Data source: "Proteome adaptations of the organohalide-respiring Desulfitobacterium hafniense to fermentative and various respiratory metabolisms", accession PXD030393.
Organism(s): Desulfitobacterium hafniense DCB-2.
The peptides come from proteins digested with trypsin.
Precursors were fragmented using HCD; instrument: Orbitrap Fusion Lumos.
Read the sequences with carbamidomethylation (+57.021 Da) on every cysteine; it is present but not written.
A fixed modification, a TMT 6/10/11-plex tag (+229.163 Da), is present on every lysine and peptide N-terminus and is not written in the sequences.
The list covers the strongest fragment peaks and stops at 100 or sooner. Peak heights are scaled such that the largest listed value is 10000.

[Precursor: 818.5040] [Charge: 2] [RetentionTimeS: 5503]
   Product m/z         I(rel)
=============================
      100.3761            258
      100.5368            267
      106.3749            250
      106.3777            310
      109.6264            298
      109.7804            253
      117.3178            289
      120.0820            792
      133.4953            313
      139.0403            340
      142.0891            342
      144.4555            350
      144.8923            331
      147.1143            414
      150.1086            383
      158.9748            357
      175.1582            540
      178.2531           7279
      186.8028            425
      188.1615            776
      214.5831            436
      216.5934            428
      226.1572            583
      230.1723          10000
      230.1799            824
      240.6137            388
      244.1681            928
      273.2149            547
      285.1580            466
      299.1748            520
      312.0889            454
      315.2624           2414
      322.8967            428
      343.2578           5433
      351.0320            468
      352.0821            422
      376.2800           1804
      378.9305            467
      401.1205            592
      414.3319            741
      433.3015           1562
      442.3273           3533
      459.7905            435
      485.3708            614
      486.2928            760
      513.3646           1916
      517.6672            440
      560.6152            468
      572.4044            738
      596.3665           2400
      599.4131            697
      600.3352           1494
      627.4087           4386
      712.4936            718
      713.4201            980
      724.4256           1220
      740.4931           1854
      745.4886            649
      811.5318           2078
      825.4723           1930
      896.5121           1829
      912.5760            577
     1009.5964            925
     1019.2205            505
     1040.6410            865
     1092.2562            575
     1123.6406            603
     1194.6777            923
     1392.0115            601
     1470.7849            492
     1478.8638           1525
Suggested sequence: LVANLATQYGK (0.99)
Modifications: only the fixed ones
Mass error: +10.6 ppm
Share of listed intensity explained: 62%
Cleavages seen: 10 of 10
Precursor neutral mass: 1634.993 Da
Order not shown by the fragments: none
Fragment ions: 230.17: whole tag; 285.16: VAN internal; 299.17: ANL internal; 315.26: a1; 343.26: b1; 376.28: y1; 414.33: a2; 433.30: y2; 442.33: b2; 485.37: a3; 513.36: b3; 596.37: y3; 599.41: a4; 627.41: b4; 712.49: a5; 724.43: y4; 740.49: b5; 811.53: b6; 825.47: y5; 896.51: y6; 912.58: b7; 1009.60: y7; 1040.64: b8; 1123.64: y8; 1194.68: y9